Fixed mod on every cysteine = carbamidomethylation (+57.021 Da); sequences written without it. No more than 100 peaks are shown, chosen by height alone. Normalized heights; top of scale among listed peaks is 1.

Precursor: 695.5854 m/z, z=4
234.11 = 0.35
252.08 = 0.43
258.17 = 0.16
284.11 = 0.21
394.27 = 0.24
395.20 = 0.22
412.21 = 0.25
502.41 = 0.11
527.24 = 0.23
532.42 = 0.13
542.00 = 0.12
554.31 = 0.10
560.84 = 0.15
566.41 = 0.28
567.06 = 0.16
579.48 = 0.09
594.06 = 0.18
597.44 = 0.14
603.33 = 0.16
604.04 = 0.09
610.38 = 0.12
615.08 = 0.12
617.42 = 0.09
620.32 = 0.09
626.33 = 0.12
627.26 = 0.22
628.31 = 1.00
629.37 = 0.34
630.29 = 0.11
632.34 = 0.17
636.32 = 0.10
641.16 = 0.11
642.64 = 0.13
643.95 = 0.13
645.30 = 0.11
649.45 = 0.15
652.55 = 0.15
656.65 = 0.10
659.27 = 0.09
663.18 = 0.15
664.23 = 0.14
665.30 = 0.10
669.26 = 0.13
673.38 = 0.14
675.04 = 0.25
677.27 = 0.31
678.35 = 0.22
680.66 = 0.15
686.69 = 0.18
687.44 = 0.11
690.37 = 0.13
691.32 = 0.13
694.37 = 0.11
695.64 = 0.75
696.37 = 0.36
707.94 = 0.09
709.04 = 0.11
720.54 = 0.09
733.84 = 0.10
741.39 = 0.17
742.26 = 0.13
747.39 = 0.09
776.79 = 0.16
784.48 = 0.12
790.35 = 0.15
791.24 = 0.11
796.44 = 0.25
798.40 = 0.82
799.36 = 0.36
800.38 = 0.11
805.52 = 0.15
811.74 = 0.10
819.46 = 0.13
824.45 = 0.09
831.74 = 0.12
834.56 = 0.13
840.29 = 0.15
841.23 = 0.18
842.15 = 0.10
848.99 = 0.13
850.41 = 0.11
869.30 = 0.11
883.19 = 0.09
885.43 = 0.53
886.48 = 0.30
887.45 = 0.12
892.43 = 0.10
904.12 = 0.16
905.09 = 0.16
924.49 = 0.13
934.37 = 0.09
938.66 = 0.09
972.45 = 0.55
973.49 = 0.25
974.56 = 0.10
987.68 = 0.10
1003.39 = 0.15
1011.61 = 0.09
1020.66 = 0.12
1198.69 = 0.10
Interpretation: AADK(+8)PADQGAEK(+8)HEGTGQSSGITDQEK(+8)
Posterior probability: 0.99
Other candidates: none in contention
PTMs: a heavy SILAC label on K4, a heavy SILAC label on K12 and a heavy SILAC label on K27 | Molecular formula: C93[13C]18H179N29[15N]6O47 | Calculated mass: 2778.3119 Da | Mass error: +0.2 ppm | Matched intensity: 32% | Bond coverage: 12 of 26 | Neutral mass: 2778.312 Da
Peak labels:
y5 628.31
y7 798.40
y9 972.45
y8 885.43
y7 13C 799.36
y5 13C 629.37
b7 677.27
y8 13C 886.48
y9 13C 973.49
y3 412.21
y4 527.24
y2 284.11
y6 741.39
b3 258.17
b17^2 840.29
b12 1198.69

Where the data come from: The sample is from Homo sapiens. Note that the instrument was Orbitrap Fusion. Fragment m/z values are accurate only to about 0.5.